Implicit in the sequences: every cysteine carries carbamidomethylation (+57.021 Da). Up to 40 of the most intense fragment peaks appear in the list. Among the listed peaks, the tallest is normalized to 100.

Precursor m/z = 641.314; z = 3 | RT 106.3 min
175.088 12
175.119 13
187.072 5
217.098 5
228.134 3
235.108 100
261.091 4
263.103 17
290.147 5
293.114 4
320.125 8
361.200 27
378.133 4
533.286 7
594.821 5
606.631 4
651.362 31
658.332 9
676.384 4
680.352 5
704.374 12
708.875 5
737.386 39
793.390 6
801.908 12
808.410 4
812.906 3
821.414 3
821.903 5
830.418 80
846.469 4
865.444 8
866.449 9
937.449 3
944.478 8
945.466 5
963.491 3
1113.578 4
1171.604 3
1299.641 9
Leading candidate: DFGEGDLNIFRPAEWR - 99%
Modified residues: none
Chemical formula: C87H124N24O26
Share of listed intensity explained: 76%
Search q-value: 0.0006
Measured neutral mass: 1920.920 Da
Residues the ladder does not order: D1-F2, N8-R11, P12-E14
Interpreted peaks:
175.119: y1
187.072: internal GE
228.134: internal LN
235.108: a2
263.103: b2
320.125: b3
361.200: y2
594.821: y9 2+
651.362: y10 2+
658.332: y5
708.875: y11 2+
737.386: y12 2+
793.390: y13-NH3 2+
801.908: y13 2+
821.414: y14-H2O 2+
821.903: y14-NH3 2+
830.418: y14 2+
944.478: y7-NH3
1171.604: y9-NH3
Another precursor seems to contribute: RFELSAPWEQFPNFR (3+), giving y4 533.286, y5 680.352, b6 704.374, y6 808.410, y7 937.449

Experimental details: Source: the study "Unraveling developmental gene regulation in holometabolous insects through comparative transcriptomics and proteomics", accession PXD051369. The biological material was derived from Bombyx mori. Recorded for this sample: material: whole animal; time: pupa, day 3 post-pupation; stage: pupa. Proteins were proteolysed with trypsin. Spectra from Orbitrap Exploris 480, fragmentation method HCD.